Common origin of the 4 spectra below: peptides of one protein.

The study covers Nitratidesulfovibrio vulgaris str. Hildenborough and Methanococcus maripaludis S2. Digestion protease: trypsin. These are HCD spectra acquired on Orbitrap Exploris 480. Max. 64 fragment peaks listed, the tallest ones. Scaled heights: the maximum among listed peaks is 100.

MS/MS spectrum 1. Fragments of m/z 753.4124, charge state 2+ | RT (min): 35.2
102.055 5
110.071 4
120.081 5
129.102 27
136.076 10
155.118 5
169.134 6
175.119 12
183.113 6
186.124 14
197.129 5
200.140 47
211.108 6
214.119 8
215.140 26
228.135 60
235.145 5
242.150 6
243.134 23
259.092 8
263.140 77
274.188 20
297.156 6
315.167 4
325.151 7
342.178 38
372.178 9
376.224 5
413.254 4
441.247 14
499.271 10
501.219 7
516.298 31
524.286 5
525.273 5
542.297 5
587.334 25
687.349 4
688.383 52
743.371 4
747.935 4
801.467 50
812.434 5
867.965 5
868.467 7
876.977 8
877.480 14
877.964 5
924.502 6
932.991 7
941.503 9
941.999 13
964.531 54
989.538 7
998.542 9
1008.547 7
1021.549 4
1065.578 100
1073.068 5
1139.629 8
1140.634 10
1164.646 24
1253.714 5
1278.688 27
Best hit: NLNVTYLTAPMIR
Est. probability: 0.99
Peak identities:
- 1065.578: y9
- 228.135: b2
- 964.531: y8
- 688.383: y6
- 801.467: y7
- 200.140: a2
- 342.178: b3
- 516.298: y4
- 1278.688: y11
- 215.140: internal-LT
- 587.334: y5
- 1164.646: y10
- 441.247: b4
- 186.124: internal-NV-CO
- 175.119: y1
- 136.076: imm. Y
- 499.271: y4-NH3
- 214.119: internal-NV
- 325.151: b3-NH3
- 297.156: internal-NVT-H2O
- 211.108: b2-NH3
- 197.129: internal-LT-H2O
- 542.297: b5
- 525.273: b5-NH3
- 524.286: b5-H2O
- 687.349: b6-H2O
- 315.167: internal-NVT
- 413.254: a4

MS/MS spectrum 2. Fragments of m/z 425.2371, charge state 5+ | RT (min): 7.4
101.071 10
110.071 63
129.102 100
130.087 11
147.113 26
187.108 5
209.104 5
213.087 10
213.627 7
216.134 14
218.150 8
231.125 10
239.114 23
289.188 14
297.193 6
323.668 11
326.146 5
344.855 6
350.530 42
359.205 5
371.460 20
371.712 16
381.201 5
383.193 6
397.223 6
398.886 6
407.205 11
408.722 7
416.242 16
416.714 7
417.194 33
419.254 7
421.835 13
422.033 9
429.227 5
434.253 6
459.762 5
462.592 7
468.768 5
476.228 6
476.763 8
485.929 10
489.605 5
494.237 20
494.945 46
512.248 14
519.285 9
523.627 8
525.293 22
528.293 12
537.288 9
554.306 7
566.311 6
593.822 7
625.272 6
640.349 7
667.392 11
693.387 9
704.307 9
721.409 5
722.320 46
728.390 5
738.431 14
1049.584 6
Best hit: HTSVSKPAKHPDVALQHAAK
Est. probability: 0.99
Peak identities:
- 129.102: y1-H2O
- 110.071: imm. H
- 494.945: y14³⁺
- 350.530: y10³⁺
- 147.113: y1
- 239.114: b2
- 525.293: y10²⁺
- 494.237: b5-H2O
- 512.248: b5
- 216.134: internal-SK
- 738.431: y7
- 289.188: y3
- 421.835: prec-NH3⁵⁺
- 528.293: b10-H2O²⁺
- 407.205: b4-H2O
- 667.392: y6
- 130.087: y1-NH3
- 485.929: b14³⁺
- 101.071: imm. Q
- 213.087: internal-PD
- 422.033: prec-NH3⁵⁺+i
- 693.387: y13²⁺
- 523.627: b15³⁺
- 218.150: y2
- 476.763: y9²⁺
- 640.349: b6
- 213.627: y4²⁺
- 554.306: y5
- 593.822: y11²⁺
- 419.254: y8²⁺
- 462.592: y13³⁺
- 566.311: b16³⁺
- 297.193: internal-KPA
- 383.193: internal-PDVA
- 1049.584: y10
- 434.253: internal-PAKH
- 429.227: b12³⁺
- 187.108: internal-SV
- 326.146: b3
- 459.762: b9-H2O²⁺
- 209.104: internal-HA
- 468.768: b9²⁺
- 728.390: b14²⁺

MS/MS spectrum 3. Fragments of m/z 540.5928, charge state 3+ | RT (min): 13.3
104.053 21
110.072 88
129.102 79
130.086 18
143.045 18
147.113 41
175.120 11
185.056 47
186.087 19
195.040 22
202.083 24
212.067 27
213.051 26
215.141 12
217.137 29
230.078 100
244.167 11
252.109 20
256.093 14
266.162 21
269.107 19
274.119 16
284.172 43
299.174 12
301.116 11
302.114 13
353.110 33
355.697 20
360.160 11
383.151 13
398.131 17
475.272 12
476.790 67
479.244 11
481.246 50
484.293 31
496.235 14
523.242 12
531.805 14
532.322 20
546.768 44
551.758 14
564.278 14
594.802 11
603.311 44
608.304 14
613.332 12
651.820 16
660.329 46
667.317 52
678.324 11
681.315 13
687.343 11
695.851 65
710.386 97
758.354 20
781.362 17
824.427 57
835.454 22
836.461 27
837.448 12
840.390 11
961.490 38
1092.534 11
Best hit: DNANLMHNPESIHK
Est. probability: 0.99
Peak identities:
- 230.078: b2
- 710.386: y6
- 110.072: imm. H
- 129.102: y1-H2O
- 695.851: y12²⁺
- 824.427: y7
- 481.246: y8²⁺
- 660.329: y11²⁺
- 603.311: y10²⁺
- 546.768: y9²⁺
- 284.172: y2
- 147.113: y1
- 961.490: y8
- 484.293: y4
- 212.067: b2-H2O
- 213.051: b2-NH3
- 202.083: a2
- 104.053: imm. M
- 266.162: y2-H2O
- 355.697: y6²⁺
- 252.109: internal-HN
- 269.107: internal-MH
- 186.087: internal-NA
- 130.086: y1-NH3
- 398.131: b4-NH3
- 651.820: y11-NH3²⁺
- 564.278: internal-PESIH
- 496.235: internal-NLMH
- 383.151: internal-MHN
- 299.174: internal-ANL
- 613.332: y5
- 1092.534: y9
- 687.343: y12-NH3²⁺
- 301.116: b3
- 594.802: y10-NH3²⁺

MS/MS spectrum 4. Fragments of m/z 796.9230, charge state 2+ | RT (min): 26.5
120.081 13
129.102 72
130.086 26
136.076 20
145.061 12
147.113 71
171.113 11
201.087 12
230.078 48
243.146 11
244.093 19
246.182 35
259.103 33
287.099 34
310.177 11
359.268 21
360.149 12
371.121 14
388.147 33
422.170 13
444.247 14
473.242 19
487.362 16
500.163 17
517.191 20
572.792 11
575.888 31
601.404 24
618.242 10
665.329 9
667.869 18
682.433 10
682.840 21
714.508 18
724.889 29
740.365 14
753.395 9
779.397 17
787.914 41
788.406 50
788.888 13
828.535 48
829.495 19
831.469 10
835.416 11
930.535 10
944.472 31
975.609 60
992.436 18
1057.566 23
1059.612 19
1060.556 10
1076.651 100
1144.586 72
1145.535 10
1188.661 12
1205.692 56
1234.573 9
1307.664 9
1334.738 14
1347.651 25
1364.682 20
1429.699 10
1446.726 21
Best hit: SGNEETFNINKLVK
Est. probability: 0.99
Peak identities:
- 1076.651: y9
- 129.102: y1-H2O
- 147.113: y1
- 975.609: y8
- 1205.692: y10
- 788.406: prec-NH3²⁺
- 828.535: y7
- 787.914: prec-H2O²⁺
- 246.182: y2
- 259.103: b3
- 388.147: b4
- 724.889: y12²⁺
- 130.086: y1-NH3
- 1347.651: b12
- 601.404: y5
- 1446.726: b13
- 359.268: y3
- 517.191: b5
- 244.093: internal-NE
- 667.869: y11²⁺
- 992.436: b9
- 500.163: b5-NH3
- 487.362: y4
- 371.121: b4-NH3
- 1334.738: y11
- 120.081: imm. F
- 1188.661: y10-NH3
- 145.061: b2
- 243.146: internal-NK
- 618.242: b6
- 1429.699: b13-NH3
- 1234.573: b11
- 665.329: b12-H2O²⁺
Further peaks fit a co-eluting peptide: NDGYSLDDIKYYK/2 at m/z 797.38, with b2 230.078, b3 287.099, y2 310.177, y3 473.242, y7 944.472, y8 1057.566, y9 1144.586, y10 1307.664, y11 1364.682

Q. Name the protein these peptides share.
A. Anaerobic Ribonucleoside-triphosphate reductase (nrdD, Q6M0P2, Methanococcus maripaludis).

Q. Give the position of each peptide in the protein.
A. SGNEETFNINKLVK (18-31), NLNVTYLTAPMIR (137-149), DNANLMHNPESIHK (188-201), HTSVSKPAKHPDVALQHAAK (265-284).

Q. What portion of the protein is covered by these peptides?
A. 61 of 770 residues, which is 8%.